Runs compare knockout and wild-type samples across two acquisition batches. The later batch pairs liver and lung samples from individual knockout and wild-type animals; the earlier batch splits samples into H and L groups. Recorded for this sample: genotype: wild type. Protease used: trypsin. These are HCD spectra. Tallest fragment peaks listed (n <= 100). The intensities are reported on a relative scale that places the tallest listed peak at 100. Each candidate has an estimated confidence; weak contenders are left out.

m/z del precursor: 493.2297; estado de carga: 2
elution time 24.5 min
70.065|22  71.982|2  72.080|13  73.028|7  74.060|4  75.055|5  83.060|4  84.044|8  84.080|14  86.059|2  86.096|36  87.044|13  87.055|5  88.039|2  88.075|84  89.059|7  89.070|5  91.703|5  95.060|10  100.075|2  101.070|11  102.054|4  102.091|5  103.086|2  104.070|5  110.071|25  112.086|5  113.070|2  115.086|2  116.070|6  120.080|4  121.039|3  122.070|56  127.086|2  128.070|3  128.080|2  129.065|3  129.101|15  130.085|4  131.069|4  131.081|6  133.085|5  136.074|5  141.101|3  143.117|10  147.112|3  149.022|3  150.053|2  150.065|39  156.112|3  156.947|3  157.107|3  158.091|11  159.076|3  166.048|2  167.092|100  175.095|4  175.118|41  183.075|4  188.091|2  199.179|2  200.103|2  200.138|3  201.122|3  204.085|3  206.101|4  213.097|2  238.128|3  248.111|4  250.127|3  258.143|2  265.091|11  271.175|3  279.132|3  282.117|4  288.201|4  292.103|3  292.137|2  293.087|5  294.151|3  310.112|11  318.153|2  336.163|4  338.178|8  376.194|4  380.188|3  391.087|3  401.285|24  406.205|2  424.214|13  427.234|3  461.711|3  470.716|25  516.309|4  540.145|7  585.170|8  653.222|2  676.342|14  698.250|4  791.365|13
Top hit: (+57.02)-HDC(+57.02)DLLR
Reliability: 70%
Runners-up: H(+57.02)DC(+57.02)DLLR, probability 20%
The peaks do not settle the modification site.
Annotation, assuming the first: immonium L/I 86.096; immonium D 88.039; immonium H 110.071; immonium R-NH3 112.086; y(1)-H2O 157.107; y(1)-NH3 158.091; a(1) 167.092; y(1) 175.118; y(2)-NH3 271.175; a(2) 282.117; y(2) 288.201; b(2)-H2O 292.103; b(4)²⁺ 293.087; b(2) 310.112; int(DC(+57.02)D) 391.087; y(3) 401.285; y(4) 516.309; b(4) 585.170; y(5) 676.342; b(5) 698.250; y(6) 791.365